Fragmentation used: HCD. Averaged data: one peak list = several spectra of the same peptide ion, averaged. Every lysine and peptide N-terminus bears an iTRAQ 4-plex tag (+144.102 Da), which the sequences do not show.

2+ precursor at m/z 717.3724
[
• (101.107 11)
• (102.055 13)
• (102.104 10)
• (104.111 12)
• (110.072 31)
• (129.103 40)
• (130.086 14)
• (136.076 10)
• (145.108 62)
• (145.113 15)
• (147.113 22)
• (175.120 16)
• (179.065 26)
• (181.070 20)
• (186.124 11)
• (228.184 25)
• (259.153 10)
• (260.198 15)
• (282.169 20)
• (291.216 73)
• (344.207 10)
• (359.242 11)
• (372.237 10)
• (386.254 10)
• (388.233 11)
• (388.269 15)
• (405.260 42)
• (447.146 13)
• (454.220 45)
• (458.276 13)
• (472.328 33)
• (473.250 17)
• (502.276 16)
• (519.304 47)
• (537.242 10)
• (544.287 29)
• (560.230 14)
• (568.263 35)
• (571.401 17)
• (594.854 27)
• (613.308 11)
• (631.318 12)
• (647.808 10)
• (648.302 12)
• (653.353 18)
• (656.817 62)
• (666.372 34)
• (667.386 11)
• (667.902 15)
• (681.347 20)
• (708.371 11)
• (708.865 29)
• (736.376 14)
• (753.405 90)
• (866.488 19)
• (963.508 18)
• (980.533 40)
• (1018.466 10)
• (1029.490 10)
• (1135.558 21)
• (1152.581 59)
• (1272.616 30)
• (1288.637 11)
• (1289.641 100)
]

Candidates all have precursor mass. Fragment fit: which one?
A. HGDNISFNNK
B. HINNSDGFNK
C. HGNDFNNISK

Choice A, HGDNISFNNK.

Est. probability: 99%
Fragment annotation: 753.405 [y5], 291.216 [y1], 145.108 [whole tag], 1152.581 [y9], 519.304 [y3], 454.220 [b3], 405.260 [y2], 980.533 [y7], 568.263 [b4], 666.372 [y4], 110.072 [imm. H], 708.865 [prec-NH3²⁺], 1135.558 [y9-NH3], 282.169 [b1], 681.347 [b5], 866.488 [y6], 963.508 [y7-NH3], 653.353 [a5], 502.276 [y3-NH3], 736.376 [y5-NH3], 388.233 [y2-NH3], 708.371 [prec-H2O²⁺], 667.386 [y4+i], 1029.490 [b8]